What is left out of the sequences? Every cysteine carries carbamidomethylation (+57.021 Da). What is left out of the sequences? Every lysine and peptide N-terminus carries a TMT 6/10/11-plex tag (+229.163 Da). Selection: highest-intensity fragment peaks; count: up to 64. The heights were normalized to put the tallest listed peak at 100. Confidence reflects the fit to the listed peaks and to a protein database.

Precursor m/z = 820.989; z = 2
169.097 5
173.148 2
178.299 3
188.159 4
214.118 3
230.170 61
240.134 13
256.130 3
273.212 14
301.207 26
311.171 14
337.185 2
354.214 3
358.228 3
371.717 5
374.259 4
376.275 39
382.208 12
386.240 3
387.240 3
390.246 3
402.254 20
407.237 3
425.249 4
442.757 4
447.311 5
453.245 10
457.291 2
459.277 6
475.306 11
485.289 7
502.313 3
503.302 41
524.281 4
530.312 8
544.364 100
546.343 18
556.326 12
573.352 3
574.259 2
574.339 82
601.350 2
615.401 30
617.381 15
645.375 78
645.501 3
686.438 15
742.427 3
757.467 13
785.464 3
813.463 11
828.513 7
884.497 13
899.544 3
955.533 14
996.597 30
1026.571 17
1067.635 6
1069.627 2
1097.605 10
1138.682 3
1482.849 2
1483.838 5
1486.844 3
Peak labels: internal-AP at 169.097, internal-AAA at 214.118, cleaved tag at 230.170, internal-AAP at 240.134, a(1)+ at 273.212, b(1)+ at 301.207, internal-AAPA at 311.171, a(2)+ at 374.259, y(1)+ at 376.275, internal-PAAAA at 382.208, b(2)+ at 402.254, y(2)+ at 447.311, internal-PAAAAA at 453.245, a(3)+ at 475.306, b(3)-H2O+ at 485.289, b(3)+ at 503.302, y(3)+ at 544.364, a(4)+ at 546.343, b(4)-H2O+ at 556.326, b(4)+ at 574.339, y(4)+ at 615.401, a(5)+ at 617.381, b(5)+ at 645.375, y(5)+ at 686.438, b(6)+ at 742.427, y(6)+ at 757.467, a(7)+ at 785.464, b(7)+ at 813.463, y(7)+ at 828.513, b(8)+ at 884.497, y(8)+ at 899.544, b(9)+ at 955.533, y(9)+ at 996.597, b(10)+ at 1026.571, y(10)+ at 1067.635, b(11)+ at 1097.605, y(11)+ at 1138.682
Candidates, best first:
1. ATTAAPAAAAAPAK | 0.99
Mods: only the fixed ones
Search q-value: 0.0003
Precursor neutral mass: 1639.963 Da
Termini: one end was not made by the enzyme

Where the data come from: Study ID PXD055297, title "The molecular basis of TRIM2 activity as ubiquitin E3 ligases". Species listed for the study: Homo sapiens and Mus musculus. Sample conditions: method: TMT isobaric labelling, high pH reversed-phase fractionation, nanoLC-MS/MS DDA; fraction: fraction 11. Protein digestion was performed with trypsin. Peptides were fragmented with HCD.